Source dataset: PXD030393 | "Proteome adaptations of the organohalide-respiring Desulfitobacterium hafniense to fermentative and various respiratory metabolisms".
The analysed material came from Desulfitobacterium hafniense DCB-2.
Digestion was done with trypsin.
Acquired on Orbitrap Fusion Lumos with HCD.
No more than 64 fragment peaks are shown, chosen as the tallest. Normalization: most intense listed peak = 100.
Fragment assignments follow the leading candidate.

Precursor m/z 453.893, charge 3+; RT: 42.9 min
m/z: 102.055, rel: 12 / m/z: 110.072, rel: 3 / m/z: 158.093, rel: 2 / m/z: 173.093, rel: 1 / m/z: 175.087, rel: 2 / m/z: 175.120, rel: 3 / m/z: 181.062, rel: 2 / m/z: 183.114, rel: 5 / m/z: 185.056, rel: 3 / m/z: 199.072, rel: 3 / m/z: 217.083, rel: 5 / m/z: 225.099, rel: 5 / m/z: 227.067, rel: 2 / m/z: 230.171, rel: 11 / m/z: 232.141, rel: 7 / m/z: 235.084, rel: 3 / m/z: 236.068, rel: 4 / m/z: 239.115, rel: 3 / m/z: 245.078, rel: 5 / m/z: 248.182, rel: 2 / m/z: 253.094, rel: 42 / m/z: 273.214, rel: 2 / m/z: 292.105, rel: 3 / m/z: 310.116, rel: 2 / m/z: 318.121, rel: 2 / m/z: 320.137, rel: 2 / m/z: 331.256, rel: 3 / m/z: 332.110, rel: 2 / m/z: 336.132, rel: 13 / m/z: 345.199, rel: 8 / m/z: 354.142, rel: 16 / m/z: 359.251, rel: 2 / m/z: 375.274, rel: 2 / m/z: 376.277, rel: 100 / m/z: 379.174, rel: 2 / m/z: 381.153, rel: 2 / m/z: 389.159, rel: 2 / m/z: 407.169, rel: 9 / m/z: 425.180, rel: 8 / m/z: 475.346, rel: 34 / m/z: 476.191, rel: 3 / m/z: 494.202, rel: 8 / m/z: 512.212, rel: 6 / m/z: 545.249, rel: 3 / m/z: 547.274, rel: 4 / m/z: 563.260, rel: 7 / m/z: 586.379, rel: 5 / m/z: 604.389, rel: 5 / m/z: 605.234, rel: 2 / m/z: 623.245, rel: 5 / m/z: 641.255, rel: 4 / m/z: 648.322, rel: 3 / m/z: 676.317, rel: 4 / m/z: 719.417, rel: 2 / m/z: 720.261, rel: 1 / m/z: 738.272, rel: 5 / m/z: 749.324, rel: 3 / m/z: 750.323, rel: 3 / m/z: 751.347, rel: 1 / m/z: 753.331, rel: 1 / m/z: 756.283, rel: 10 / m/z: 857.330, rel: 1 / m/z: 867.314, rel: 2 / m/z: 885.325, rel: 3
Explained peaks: 376.277: y_1; 475.346: y_2; 604.389: y_3; 719.417: y_4; 253.094: b_2; 354.142: b_3; 425.180: b_4; 512.212: b_5; 641.255: b_6; 756.283: b_7; 885.325: b_8; 359.251: y_1-NH3; 586.379: y_3-H2O; 235.084: b_2-H2O; 336.132: b_3-H2O; 407.169: b_4-H2O; 494.202: b_5-H2O; 623.245: b_6-H2O; 738.272: b_7-H2O; 867.314: b_8-H2O; 225.099: a_2; 857.330: a_8; 173.093: internal TA; 199.072: internal SE-H2O; 217.083: internal SE; 227.067: internal ED-H2O; 239.115: internal HT; 245.078: internal ED; 332.110: internal SED; 102.055: E immonium; 110.072: H immonium; 230.171: whole tag
Peptide call: DHTASEDEVK[+229.1629]
Assignment confidence: high, 99%
Calculated monoisotopic mass: 1358.6517 Da | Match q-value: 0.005 | Precursor neutral mass: 1358.657 Da | Stretches of unproven order: D1-H2